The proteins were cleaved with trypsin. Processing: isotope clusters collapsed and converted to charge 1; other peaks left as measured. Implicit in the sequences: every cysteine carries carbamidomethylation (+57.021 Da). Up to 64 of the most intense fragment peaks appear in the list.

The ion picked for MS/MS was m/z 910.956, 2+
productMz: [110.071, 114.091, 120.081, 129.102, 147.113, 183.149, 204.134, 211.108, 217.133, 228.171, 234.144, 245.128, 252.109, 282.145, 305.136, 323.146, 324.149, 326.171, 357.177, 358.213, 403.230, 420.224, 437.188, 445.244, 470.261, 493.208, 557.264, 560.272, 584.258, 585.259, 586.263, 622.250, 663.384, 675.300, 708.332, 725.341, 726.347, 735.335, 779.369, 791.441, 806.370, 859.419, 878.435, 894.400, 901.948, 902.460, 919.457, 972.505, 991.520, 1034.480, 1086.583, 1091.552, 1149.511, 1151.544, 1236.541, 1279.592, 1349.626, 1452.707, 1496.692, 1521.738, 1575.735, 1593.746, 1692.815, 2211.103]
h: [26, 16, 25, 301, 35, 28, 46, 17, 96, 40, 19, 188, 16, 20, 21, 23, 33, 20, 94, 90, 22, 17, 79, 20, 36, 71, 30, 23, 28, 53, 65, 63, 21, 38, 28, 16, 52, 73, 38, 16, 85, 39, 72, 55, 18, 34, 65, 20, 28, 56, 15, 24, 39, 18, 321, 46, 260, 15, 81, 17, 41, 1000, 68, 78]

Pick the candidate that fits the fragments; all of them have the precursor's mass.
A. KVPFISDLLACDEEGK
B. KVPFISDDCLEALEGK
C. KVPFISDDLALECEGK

C, namely KVPFISDDLALECEGK.

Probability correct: 99%
Fragment matches: y1 (147.113), y2 (204.134), y4 (493.208), y5 (622.250), y6 (735.335), y7 (806.370), y8 (919.457), y9 (1034.480), y10 (1149.511), y11 (1236.541), y12 (1349.626), y13 (1496.692), y14 (1593.746), y15 (1692.815), b2 (228.171), b8 (902.460), b10 (1086.583), y1-H2O (129.102), y14-H2O (1575.735), p-H2O++ (901.948), int PF-CO (217.133), int PF (245.128), int PFI (358.213), int PFIS (445.244), int PFISD (560.272), int PFISDD (675.300), immonium F (120.081)